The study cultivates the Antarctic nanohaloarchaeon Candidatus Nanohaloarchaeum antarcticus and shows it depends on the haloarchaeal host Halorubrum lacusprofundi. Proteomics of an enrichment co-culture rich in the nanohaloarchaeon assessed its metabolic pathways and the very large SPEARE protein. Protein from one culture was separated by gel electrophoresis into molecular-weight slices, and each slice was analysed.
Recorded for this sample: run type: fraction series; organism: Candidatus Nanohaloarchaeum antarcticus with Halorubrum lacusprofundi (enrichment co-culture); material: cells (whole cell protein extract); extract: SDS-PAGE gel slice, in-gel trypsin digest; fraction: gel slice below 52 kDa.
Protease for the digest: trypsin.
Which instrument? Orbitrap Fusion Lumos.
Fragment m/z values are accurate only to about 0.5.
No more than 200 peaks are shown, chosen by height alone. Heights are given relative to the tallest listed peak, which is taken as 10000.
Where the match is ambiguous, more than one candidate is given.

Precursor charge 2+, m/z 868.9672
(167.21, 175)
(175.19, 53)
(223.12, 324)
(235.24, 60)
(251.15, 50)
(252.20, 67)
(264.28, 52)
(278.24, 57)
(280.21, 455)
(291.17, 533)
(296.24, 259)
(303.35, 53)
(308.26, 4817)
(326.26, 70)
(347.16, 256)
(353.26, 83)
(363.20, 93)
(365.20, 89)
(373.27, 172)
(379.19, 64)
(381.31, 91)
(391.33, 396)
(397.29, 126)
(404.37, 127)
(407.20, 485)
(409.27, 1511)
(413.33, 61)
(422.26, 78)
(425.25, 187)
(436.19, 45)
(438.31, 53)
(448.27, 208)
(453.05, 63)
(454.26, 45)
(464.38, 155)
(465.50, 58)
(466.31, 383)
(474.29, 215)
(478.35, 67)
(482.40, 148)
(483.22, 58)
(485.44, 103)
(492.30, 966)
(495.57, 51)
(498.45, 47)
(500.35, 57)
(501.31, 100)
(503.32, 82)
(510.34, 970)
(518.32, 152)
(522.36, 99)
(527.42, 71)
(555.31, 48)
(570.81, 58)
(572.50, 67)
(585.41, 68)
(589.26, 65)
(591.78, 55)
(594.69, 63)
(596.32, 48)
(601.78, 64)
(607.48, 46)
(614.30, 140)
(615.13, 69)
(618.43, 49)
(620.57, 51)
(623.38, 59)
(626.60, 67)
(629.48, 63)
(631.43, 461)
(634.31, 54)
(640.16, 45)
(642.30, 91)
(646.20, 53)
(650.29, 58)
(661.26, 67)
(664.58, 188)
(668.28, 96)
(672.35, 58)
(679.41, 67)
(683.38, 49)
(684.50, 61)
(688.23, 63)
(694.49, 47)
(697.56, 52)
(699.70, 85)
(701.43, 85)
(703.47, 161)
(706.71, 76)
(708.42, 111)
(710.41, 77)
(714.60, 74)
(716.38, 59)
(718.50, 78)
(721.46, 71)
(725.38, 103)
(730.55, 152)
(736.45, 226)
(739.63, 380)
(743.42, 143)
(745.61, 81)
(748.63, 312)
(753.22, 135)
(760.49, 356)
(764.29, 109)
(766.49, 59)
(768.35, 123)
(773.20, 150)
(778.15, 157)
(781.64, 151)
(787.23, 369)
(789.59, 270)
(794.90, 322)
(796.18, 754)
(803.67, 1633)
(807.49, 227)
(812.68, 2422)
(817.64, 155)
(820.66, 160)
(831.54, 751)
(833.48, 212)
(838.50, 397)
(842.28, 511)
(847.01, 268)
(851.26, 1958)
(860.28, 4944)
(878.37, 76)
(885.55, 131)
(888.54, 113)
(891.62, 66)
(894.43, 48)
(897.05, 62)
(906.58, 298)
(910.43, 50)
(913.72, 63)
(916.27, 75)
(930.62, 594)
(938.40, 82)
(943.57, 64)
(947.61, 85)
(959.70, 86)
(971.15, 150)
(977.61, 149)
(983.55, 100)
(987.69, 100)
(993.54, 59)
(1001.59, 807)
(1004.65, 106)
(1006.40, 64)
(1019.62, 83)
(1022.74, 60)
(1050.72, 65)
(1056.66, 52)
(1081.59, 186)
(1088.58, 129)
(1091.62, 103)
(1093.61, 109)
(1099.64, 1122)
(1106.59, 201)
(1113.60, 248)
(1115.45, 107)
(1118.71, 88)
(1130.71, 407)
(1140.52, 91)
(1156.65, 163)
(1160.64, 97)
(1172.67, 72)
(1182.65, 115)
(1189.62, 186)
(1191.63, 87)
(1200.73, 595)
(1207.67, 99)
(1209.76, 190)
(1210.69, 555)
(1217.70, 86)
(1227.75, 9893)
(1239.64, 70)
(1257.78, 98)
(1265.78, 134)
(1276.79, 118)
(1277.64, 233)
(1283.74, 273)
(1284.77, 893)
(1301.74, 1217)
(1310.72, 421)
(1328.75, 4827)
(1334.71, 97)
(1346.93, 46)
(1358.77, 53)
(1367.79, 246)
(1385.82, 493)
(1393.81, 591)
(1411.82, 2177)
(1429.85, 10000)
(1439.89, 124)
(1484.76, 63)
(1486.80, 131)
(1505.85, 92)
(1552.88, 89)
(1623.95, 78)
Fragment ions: a2 at 280.21 | b2-NH3 at 291.17 | b2 at 308.26 | b3-H2O at 391.33 | b3 at 409.27 | b4-H2O at 492.30 | b4 at 510.34 | y5 at 631.43 | b6 at 736.45 | y6 at 760.49 | b7-H2O at 789.59 | y14-H2O^2 at 803.67 | b7 at 807.49 | y14^2 at 812.68 | y7 at 831.54 | prec-H2O^2 at 860.28 | b8 at 906.58 | y8 at 930.62 | y9 at 1001.59 | b10 at 1106.59 | y10-NH3 at 1113.60 | y10 at 1130.71 | y11-NH3 at 1210.69 | y11 at 1227.75 | y12-H2O at 1310.72 | y12 at 1328.75 | y13-H2O at 1411.82 | y13 at 1429.85
Suggested sequence: LH[Carbamidomethyl]TTPEAVAELNTRK, 0.85
Mods: carbamidomethylation on H2
Mass error: -1.1 ppm
Share of listed intensity explained: 66%